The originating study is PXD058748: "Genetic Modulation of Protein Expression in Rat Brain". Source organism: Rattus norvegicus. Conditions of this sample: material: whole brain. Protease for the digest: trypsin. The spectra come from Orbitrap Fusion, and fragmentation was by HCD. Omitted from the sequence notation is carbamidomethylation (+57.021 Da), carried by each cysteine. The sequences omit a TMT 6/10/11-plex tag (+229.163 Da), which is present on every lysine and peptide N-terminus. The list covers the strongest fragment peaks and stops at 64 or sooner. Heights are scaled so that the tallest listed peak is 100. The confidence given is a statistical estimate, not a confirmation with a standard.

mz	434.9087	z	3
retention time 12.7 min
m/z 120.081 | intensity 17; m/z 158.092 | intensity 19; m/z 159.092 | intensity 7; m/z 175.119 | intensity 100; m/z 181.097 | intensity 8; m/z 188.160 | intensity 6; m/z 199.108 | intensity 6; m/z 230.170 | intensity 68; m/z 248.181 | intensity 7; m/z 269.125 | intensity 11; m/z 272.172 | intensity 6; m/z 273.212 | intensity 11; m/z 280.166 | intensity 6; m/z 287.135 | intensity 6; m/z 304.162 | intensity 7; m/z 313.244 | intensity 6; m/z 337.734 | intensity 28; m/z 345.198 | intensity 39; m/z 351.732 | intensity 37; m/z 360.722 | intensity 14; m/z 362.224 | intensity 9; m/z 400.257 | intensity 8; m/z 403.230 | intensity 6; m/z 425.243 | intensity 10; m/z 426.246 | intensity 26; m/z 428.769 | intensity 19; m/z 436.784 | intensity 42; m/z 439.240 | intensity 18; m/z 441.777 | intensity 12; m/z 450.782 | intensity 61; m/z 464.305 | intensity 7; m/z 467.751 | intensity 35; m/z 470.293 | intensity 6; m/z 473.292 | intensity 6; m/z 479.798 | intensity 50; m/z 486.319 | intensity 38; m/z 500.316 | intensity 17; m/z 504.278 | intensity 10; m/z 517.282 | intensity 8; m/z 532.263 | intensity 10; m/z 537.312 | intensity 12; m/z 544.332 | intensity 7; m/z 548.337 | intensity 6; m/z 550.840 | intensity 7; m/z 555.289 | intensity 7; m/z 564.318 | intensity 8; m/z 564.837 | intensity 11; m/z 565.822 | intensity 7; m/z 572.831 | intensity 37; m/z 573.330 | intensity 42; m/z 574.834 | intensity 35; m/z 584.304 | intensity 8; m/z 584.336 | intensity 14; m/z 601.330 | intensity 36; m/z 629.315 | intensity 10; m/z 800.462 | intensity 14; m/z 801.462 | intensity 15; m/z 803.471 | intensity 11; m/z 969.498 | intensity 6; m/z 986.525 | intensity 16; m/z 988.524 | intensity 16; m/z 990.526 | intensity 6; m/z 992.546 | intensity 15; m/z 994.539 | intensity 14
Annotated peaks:
120.081: F immonium
158.092: y1-NH3
175.119: y1
230.170: cleaved tag
272.172: y2
426.246: y4
439.240: b5(2+)
467.751: b6(2+)
470.293: b2-NH3
555.289: y5
584.336: b3-NH3
Ranked matches:
* RTNFEGPPR (near certain, 98%)
Theoretical neutral mass: 1301.7043 Da; Error: -0.0 ppm; Matched intensity: 27%; Protein's organism: Rattus norvegicus; Observed mass: 1301.704 Da; Residues the ladder does not order: R1-F4